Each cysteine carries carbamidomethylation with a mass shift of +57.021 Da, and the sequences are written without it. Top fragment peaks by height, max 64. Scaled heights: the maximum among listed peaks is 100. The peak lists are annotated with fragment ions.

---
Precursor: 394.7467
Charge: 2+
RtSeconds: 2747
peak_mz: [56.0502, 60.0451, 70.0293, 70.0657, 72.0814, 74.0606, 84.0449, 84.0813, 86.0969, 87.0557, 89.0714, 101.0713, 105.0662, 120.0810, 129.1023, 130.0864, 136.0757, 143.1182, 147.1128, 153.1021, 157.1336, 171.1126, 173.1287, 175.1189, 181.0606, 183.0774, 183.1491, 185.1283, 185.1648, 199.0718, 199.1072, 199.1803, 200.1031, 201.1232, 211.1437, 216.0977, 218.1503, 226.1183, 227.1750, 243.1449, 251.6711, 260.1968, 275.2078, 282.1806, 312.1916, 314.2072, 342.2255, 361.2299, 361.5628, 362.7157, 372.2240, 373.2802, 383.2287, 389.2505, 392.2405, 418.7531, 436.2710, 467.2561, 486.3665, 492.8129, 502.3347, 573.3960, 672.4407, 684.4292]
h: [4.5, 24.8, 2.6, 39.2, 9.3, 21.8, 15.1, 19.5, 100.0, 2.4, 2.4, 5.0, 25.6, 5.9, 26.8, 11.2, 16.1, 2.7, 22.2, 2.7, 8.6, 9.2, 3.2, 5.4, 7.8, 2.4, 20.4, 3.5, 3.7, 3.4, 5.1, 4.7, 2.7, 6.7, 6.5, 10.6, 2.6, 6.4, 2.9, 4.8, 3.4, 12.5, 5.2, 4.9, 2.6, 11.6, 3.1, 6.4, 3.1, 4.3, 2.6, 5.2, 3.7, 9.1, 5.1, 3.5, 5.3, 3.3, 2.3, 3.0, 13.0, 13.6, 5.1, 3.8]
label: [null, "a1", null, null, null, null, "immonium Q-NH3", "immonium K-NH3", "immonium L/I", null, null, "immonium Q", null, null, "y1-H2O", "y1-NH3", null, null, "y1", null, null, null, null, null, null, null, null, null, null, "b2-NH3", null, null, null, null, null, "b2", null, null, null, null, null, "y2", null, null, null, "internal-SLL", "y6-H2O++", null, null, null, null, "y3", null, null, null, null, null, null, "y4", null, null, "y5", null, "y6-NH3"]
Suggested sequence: SQSLLLK - 99%
Modifications: none
Calculated mass: 787.4804 Da
Share of listed intensity explained: 47%
Source protein: NADP oxidoreductase coenzyme f420-dependent superfamily (PBR_1269, D8DTL8)
Residues: 229-235
Neutral mass: 787.479 Da
Order not shown by the fragments: S1-Q2
Further peaks fit a co-eluting peptide: TPIAQGLLNKK (3+), giving 199.1072 = b2, 275.2078 = y2, 312.1916 = b3, 383.2287 = b4, 389.2505 = y3, 502.3347 = y4, 672.4407 = y6

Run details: Sample organism: Segatella baroniae B14. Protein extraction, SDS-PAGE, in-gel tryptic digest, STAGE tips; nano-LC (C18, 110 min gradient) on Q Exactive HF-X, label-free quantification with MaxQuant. The sample: strain: B14; material: cells; medium: M2-B. Protease for the digest: trypsin. The spectra were recorded with HCD fragmentation.